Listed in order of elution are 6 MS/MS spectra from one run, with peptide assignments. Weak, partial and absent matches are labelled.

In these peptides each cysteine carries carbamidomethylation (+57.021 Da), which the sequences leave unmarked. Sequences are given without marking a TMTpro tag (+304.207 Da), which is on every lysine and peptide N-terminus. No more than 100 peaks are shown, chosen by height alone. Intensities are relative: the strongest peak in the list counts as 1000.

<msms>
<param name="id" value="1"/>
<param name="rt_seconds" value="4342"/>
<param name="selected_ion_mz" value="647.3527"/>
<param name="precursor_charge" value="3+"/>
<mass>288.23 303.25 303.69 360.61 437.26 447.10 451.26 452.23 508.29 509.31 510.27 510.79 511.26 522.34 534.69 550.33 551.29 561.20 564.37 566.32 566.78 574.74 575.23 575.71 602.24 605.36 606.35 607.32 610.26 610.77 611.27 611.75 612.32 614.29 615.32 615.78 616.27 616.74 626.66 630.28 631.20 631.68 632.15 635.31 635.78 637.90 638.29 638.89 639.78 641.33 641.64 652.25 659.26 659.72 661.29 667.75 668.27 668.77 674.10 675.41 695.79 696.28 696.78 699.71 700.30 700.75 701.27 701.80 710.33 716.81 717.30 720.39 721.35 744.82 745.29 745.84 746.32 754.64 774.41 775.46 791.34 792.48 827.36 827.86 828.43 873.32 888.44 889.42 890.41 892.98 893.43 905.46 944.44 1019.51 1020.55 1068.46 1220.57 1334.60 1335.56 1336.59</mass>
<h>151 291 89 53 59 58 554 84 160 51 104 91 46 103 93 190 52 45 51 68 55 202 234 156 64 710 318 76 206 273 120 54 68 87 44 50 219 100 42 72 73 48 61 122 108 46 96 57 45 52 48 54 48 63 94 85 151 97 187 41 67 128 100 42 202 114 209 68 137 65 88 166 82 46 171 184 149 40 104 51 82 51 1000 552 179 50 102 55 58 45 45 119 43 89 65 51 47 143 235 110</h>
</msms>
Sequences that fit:
1. IENLNMEADPGK at M+1 (55%)
2. IEN[Deamidated]LNMEADPGK (25%)
3. IENLN[Deamidated]MEADPGK (20%)
Either deamidation, or the instrument picked a heavier isotope.
Assigned peaks, assuming the first:
- y3, 605.36
- y1, 451.26
- y3 isotope, 606.35
- y3 2+, 303.25
- b8 2+, 610.77
- b11 2+, 745.29
- y4, 720.39
- y2, 508.29
- b9 2+, 668.27
- b9, 1334.60
- b6 2+, 510.27
- b4, 774.41
- b5, 888.44
- y10 2+, 696.78
- b3, 661.29
- b6, 1019.51
- y1 isotope, 452.23
- y5, 791.34
- y4 isotope, 721.35
- b6 isotope, 1020.55
- b5 isotope, 889.42
- y5 isotope, 792.48
- y2 isotope, 509.31
- b4 isotope, 775.46

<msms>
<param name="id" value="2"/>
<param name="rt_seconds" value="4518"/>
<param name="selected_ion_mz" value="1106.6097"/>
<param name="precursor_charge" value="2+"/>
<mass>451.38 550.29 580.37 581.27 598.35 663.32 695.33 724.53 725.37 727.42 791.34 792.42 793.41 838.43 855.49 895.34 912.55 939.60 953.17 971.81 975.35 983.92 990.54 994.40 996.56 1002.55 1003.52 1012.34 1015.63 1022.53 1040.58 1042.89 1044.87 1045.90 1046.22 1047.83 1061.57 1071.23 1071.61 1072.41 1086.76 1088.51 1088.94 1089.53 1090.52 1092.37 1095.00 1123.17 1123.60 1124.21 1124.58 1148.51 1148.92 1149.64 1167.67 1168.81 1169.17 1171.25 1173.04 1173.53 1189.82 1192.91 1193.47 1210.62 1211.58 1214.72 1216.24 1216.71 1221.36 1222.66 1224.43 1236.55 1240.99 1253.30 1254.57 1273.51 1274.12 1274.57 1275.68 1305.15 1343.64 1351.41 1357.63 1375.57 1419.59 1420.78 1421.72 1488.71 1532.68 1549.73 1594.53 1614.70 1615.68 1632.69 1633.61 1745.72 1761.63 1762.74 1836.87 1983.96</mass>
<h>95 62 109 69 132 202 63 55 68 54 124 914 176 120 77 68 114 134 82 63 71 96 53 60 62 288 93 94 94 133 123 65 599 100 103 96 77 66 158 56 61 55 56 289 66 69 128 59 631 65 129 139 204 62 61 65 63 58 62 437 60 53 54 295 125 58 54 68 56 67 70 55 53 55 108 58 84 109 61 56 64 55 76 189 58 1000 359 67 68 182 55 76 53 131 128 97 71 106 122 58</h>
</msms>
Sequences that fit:
1. ASSIEPLSPGNQEFK (99%)
Assigned peaks:
- y10, 1420.78
- b5, 792.42
- y7, 1123.60
- y10 isotope, 1421.72
- y8, 1210.62
- b8, 1089.53
- b7, 1002.55
- b4, 663.32
- y11, 1549.73
- b5 isotope, 793.41
- b8-H2O, 1071.61
- y2, 598.35
- y8 isotope, 1211.58
- y14, 1836.87
- y4-NH3, 838.43
- y2-H2O, 580.37
- y1, 451.38
- b7 isotope, 1003.52
- y4, 855.49
- a8, 1061.57
- b13, 1614.70
- b11, 1357.63
- y11-NH3, 1532.68
- b8 isotope, 1090.52
- b3, 550.29
- y3, 727.42
- b13 isotope, 1615.68

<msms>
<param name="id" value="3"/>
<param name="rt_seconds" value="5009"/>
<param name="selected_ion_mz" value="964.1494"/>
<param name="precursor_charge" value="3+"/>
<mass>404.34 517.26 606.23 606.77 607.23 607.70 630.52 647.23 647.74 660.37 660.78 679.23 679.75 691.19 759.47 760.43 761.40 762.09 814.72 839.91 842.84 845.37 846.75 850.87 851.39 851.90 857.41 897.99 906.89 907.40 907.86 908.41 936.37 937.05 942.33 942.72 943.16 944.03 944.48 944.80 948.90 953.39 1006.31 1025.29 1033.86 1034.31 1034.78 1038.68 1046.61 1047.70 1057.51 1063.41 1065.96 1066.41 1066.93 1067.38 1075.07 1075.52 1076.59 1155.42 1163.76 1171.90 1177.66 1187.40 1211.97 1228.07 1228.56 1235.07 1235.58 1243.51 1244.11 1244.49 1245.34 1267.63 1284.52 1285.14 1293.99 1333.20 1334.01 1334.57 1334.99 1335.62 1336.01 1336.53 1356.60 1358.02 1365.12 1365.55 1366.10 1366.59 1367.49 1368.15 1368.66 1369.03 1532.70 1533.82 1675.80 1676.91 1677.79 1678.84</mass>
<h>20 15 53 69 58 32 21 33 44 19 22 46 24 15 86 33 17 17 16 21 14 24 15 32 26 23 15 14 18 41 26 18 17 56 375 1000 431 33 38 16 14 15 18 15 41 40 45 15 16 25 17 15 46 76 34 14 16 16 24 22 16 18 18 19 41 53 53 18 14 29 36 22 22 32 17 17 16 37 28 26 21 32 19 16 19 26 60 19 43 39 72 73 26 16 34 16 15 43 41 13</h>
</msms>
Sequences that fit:
1. VIIEPGMPLYDREYCNAEIM[Oxidation]R at M+1 (40%)
2. something unlisted (60%)
Assigned peaks:
- b4, 759.47
- b18 2+, 1228.07
- y17 2+, 1065.96
- b11, 1532.70
- b4 isotope, 760.43
- y20 2+, 1243.51
- b3, 630.52
- b1, 404.34
- b11 isotope, 1533.82

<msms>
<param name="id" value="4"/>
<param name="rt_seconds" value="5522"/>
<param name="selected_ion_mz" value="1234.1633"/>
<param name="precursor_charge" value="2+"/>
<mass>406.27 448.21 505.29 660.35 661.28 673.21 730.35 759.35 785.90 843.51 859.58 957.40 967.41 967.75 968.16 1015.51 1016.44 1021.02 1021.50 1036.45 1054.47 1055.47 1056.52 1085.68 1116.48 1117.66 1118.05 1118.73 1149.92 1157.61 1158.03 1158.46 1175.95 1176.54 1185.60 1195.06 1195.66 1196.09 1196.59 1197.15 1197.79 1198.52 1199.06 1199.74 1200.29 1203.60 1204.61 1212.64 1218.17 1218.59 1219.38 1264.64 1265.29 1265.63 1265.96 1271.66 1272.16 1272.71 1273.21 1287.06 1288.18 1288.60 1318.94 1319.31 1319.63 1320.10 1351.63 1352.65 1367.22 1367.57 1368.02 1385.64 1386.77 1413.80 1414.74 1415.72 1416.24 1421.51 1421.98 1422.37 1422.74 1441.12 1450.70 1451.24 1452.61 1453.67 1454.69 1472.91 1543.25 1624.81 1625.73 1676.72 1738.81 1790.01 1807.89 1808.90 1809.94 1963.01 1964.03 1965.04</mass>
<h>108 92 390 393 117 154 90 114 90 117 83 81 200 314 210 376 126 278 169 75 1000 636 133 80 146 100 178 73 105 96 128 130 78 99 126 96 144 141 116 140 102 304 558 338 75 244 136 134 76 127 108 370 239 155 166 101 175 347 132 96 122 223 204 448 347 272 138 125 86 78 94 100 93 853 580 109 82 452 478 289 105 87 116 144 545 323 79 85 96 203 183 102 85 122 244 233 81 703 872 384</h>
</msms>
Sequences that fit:
1. TVPQLGDTSPLPPTVPDCLR (99%)
Assigned peaks:
- y9, 1054.47
- y18 isotope, 1964.03
- b11, 1413.80
- y18, 1963.01
- y9 isotope, 1055.47
- b11 isotope, 1414.74
- y13, 1452.61
- y5, 660.35
- b2, 505.29
- b7, 1015.51
- y11, 1264.64
- y13 isotope, 1453.67
- b9, 1203.60
- b15, 1807.89
- b15 isotope, 1808.90
- y15, 1624.81
- y15 isotope, 1625.73
- b8, 1116.48
- y12, 1351.63
- b9 isotope, 1204.61
- b7 isotope, 1016.44
- b9-H2O, 1185.60
- y12 isotope, 1352.65
- b15-H2O, 1790.01
- y5 isotope, 661.28
- b5, 843.51
- y6, 759.35
- b1, 406.27
- b8 isotope, 1117.66
- y3, 448.21
- b4, 730.35
- y8, 957.40
- y9-H2O, 1036.45

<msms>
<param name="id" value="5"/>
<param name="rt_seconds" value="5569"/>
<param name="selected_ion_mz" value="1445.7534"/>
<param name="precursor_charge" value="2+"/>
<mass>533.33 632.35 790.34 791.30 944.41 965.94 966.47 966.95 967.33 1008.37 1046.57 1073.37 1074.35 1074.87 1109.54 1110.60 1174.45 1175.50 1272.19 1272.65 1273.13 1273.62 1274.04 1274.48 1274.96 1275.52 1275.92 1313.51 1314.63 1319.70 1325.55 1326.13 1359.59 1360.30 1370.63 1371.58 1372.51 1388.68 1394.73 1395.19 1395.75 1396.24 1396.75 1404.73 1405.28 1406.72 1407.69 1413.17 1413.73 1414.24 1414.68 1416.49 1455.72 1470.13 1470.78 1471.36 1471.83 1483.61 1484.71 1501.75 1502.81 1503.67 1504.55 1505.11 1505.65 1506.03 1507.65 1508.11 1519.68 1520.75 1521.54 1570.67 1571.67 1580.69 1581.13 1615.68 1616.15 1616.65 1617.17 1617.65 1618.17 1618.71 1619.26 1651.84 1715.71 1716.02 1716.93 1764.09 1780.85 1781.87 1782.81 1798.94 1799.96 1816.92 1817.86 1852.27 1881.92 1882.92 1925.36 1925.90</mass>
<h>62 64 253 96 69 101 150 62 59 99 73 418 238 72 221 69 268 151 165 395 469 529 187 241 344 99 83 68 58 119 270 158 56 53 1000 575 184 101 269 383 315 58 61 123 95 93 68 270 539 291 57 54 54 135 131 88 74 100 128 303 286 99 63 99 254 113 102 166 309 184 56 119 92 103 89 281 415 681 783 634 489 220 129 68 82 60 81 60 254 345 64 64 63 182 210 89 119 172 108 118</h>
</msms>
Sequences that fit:
1. DIVM[Oxidation]TQTPLSLPVTPGEPASISCR at M+1 (90%)
Assigned peaks:
- y13, 1370.63
- b12, 1616.65
- y13 isotope, 1371.58
- y12, 1273.62
- y10, 1073.37
- y17 isotope, 1781.87
- b11, 1519.68
- b11-H2O, 1501.75
- y11, 1174.45
- y17, 1780.85
- y7, 790.34
- y10 isotope, 1074.35
- b7, 1109.54
- b14 isotope, 1817.86
- b11 isotope, 1520.75
- b14, 1816.92
- y11 isotope, 1175.50
- y18, 1881.92
- y15, 1570.67
- b9, 1319.70
- b10-H2O, 1388.68
- y14, 1483.61
- b6, 1008.37
- y7 isotope, 791.30
- b10, 1406.72
- y15 isotope, 1571.67
- b13, 1715.71
- b7 isotope, 1110.60
- b10 isotope, 1407.69
- b3, 632.35
- b14-H2O, 1798.94
- b2, 533.33

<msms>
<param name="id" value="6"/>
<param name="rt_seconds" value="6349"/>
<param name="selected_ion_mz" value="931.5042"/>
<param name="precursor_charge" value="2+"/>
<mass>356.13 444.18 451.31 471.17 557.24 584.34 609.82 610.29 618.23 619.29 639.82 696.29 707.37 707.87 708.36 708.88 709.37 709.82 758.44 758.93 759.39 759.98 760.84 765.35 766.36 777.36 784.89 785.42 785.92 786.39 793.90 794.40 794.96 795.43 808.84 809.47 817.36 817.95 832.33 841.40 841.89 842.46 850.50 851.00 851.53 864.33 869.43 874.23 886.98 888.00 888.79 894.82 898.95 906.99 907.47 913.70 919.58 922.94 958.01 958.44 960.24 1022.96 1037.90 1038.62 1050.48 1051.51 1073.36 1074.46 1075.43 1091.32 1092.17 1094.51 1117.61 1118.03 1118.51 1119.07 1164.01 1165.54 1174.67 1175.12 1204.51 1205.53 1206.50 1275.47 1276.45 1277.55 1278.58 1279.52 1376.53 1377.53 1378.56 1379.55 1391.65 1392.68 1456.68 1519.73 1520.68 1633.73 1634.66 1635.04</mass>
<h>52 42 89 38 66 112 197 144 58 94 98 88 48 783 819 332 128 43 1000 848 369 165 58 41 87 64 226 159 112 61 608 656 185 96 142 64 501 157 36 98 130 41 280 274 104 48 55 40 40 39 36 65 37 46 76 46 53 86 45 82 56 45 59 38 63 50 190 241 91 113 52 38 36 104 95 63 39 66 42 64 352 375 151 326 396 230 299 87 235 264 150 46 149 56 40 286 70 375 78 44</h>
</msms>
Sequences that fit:
1. TISAQNMDILQNPL (70%)
2. something unlisted (30%)
Assigned peaks:
- b12, 1633.73
- b9, 1278.58
- b11, 1519.73
- b10, 1391.65
- y5, 584.34
- b9 isotope, 1279.52
- b12 isotope, 1634.66
- b11 isotope, 1520.68
- b8, 1165.54
- a5, 777.36
- b7, 1050.48
- b10 isotope, 1392.68
- b6, 919.58
- b7 isotope, 1051.51
- y13, 1456.68
- y4, 471.17

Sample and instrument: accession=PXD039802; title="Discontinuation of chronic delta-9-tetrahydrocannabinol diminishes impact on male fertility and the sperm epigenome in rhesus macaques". In terms of species, the sample is from Macaca mulatta. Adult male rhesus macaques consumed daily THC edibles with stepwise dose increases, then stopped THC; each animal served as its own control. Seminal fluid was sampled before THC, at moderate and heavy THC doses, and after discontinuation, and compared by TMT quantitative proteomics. Experimental condition: run type: fraction series; material: seminal fluid; mixed conditions: pre-THC, moderate THC, heavy THC and post-discontinuation samples plus pooled reference. Protease used: trypsin. Measured on Orbitrap Fusion. Fragment m/z values are accurate only to about 0.5.